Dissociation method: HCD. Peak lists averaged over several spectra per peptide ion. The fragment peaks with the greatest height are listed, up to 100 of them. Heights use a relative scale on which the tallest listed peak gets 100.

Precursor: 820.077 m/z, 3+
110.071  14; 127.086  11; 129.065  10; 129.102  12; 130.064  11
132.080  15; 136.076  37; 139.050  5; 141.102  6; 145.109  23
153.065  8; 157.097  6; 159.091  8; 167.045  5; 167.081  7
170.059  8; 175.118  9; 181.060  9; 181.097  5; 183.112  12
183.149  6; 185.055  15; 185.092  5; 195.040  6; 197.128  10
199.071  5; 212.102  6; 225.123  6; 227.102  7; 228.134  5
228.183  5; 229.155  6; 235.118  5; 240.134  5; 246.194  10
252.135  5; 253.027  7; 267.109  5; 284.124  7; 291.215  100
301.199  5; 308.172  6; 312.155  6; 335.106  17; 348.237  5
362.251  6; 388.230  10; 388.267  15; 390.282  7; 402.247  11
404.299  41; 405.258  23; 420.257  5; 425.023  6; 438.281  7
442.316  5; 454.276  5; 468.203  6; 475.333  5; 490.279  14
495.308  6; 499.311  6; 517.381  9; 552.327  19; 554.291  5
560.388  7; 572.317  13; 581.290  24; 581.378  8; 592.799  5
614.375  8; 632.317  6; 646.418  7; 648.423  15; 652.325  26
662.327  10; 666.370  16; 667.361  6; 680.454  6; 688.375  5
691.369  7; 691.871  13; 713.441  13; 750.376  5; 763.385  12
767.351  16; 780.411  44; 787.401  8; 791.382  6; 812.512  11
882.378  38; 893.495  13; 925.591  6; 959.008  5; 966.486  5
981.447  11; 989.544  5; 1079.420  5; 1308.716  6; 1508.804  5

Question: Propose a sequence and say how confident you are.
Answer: (+144.10)-YC(+57.02)LADDVDELNLINNFNK(+144.10)
Certainty: confident, 99%

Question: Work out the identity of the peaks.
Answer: 136.076 (imm(Y)), 145.109 (tag ion), 291.215 (y1), 308.172 (b1), 388.230 (y2-17), 405.258 (y2), 468.203 (b2), 552.327 (y3), 581.290 (b3), 652.325 (b4), 666.370 (y4), 763.385 (y5-17), 767.351 (b5), 780.411 (y5), 882.378 (b6), 893.495 (y6), 981.447 (b7)